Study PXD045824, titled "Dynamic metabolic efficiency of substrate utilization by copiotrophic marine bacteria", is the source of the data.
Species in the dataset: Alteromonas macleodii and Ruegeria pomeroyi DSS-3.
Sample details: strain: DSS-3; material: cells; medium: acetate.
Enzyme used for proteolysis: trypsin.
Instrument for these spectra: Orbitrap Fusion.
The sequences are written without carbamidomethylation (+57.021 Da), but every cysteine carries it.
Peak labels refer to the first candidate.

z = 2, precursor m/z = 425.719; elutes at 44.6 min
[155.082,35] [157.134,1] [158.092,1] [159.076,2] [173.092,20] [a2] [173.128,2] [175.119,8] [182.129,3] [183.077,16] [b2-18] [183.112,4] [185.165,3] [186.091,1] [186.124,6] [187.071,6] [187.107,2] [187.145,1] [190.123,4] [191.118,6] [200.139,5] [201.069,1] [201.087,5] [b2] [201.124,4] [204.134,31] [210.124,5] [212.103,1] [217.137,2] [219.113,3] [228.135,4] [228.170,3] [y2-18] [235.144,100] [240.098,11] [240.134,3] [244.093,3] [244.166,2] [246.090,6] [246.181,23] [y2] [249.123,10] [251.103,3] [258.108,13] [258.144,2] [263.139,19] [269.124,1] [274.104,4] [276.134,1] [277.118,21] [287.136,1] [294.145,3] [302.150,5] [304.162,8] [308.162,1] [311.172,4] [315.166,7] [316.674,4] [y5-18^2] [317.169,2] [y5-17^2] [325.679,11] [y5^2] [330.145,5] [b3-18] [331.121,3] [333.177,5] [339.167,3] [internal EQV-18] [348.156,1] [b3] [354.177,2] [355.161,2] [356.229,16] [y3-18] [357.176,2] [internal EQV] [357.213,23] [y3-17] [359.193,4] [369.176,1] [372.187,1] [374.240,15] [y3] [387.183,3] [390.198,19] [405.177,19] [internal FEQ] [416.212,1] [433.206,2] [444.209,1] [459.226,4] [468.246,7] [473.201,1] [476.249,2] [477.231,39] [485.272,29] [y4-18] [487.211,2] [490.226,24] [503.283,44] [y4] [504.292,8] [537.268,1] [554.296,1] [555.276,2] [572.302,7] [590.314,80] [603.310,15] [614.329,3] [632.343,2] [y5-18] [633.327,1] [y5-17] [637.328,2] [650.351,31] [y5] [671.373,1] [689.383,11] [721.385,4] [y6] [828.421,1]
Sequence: EAFEQVK
Reliability: 99%
Calculated mass: 849.4232 Da
Bond coverage: 5 of 6
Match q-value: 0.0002
Protein match: 3-methylmercaptopropionyl-CoA dehydrogenase (SPO2915, Q5LPD3)
Residues: 79-85
Protein's organism: Ruegeria pomeroyi
Neutral mass: 849.423 Da
Residues the ladder does not order: V6-K7